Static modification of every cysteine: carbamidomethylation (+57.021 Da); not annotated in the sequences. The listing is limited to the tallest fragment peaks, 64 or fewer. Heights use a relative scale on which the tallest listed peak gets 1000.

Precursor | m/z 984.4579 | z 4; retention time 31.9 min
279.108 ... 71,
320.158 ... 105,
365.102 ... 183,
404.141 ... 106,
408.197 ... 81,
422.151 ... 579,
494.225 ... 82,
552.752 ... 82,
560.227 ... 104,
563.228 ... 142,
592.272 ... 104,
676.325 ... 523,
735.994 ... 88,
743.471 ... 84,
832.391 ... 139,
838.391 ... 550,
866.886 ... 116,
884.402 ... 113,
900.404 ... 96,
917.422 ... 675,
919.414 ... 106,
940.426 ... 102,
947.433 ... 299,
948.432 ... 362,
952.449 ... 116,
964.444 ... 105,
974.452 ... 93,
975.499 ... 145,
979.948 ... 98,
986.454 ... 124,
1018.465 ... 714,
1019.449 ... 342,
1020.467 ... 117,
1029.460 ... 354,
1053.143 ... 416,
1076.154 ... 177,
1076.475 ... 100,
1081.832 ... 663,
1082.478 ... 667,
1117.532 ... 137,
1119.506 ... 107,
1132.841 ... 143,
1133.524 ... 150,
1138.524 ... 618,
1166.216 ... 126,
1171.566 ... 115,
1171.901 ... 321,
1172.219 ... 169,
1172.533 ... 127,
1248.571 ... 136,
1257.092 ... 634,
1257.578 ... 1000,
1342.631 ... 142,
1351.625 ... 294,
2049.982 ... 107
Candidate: EEYVGLSANQCAVPAKDRVDCGYPHVTPKECNNR with an M+1 precursor (probable)
Bonds covered: 11 of 33; Source protein: Trefoil factor 3 (TFF3, Q07654); Position in protein: 22-55; Neutral mass: 3933.802 Da (M+1 peak); Order not shown by the fragments: E1-Y3, S7-Q10, C11-V13, P14-Y23, P24-H25, P28-E30, C31-R34
Peaks accounted for: 320.158: internal YVG, 404.141: b3-H2O, 422.151: b3, 560.227: b5-H2O, 563.228: y4, 676.325: y11++, 838.391: y21+++, 900.404: y7-NH3, 917.422: y7, 948.432: y24+++, 964.444: y16-H2O++, 979.948: prec-NH3++++, 986.454: b18-NH3++, 1018.465: y8, 1081.832: y28+++, 1117.532: y9, 1119.506: y29+++, 1138.524: y30+++, 1171.566: y31+++, 1171.901: y31+++ isotope, 1248.571: y21-NH3++, 1257.092: y21++, 1351.625: y11

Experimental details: The sample derives from Homo sapiens. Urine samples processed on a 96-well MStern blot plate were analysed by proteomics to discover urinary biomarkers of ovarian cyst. The sample: material: urine; method: MStern blot, Q Exactive, 75 min gradient, DDA. Fragmentation by HCD.